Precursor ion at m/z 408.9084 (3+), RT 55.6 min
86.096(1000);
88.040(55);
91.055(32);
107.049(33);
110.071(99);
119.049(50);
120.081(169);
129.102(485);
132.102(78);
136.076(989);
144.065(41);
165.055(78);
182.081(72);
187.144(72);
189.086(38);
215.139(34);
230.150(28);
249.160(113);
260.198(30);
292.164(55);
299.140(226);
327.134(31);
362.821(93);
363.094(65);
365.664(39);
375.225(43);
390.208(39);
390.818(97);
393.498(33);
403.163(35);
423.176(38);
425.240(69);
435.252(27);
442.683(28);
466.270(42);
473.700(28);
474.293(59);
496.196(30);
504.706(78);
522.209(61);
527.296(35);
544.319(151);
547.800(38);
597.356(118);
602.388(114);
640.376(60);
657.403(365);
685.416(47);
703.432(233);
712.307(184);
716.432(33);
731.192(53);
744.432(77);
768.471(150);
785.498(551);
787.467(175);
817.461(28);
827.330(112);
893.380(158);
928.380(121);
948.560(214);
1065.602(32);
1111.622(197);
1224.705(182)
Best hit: IYYKIRQQL
P(correct): 0.99
Alternatives: n/a
Theoretical neutral mass: 1223.7026 Da
Precursor mass error: +0.6 ppm
Intensity explained: 55%
Cleavages seen: 6 of 8
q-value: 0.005
Measured neutral mass: 1223.703 Da
Annotated peaks: imm(L/I) (86.096); imm(Y) (136.076); y6 (785.498); y5 (657.403); internal YY-CO (299.140); y7 (948.560); y8 (1111.622); precursor (1224.705); y4 (544.319); y6-NH3 (768.471); a2 (249.160); y1 (132.102); y5-NH3 (640.376); internal YK (292.164); y7-NH3²⁺ (466.270); y8-NH3²⁺ (547.800); y4-NH3 (527.296); internal YY (327.134)

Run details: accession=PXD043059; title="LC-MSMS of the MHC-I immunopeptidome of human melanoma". The sample material stems from Homo sapiens. Recorded for this sample: extract: MHC class I immunoprecipitated peptides. Measurement was carried out with no protease digestion. What were the spectra measured on? orbitrap.